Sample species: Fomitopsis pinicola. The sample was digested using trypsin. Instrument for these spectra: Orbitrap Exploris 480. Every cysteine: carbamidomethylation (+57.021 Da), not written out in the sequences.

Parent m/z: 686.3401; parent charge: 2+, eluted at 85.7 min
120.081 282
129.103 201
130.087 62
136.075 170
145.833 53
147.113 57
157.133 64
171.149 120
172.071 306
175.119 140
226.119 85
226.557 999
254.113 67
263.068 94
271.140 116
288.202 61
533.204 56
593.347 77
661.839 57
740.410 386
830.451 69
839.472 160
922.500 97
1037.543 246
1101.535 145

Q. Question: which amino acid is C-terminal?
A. Residue: arginine (R).

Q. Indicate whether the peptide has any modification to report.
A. Yes, report oxidation on M5.

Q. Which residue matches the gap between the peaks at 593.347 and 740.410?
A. Subtraction gives 147.063, which matches the residue mass of phenylalanine (F) (147.068).

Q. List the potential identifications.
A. NGVDM[Oxidation]VFASFIR
Est. probability: 99%
Also possible: -

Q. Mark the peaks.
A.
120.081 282 Imm-F
129.103 201 ?
130.087 62 ?
136.075 170 ?
145.833 53 ?
147.113 57 ?
157.133 64 ?
171.149 120 ?
172.071 306 b(2)
175.119 140 y(1)
226.119 85 ?
226.557 999 ?
254.113 67 b(3)-NH3
263.068 94 int DM[Oxidation]
271.140 116 b(3)
288.202 61 y(2)
533.204 56 b(5)
593.347 77 y(5)
661.839 57 ?
740.410 386 y(6)
830.451 69 ?
839.472 160 y(7)
922.500 97 ?
1037.543 246 y(9)-CH4SO
1101.535 145 y(9)

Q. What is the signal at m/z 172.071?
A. The signal at m/z 172.071 is annotated b(2): the first 2 residues (NG), charge 1+.

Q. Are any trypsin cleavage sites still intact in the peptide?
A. Missed cleavages: none.

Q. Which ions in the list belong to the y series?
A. y1, y2, y5, y6, y7 and y9.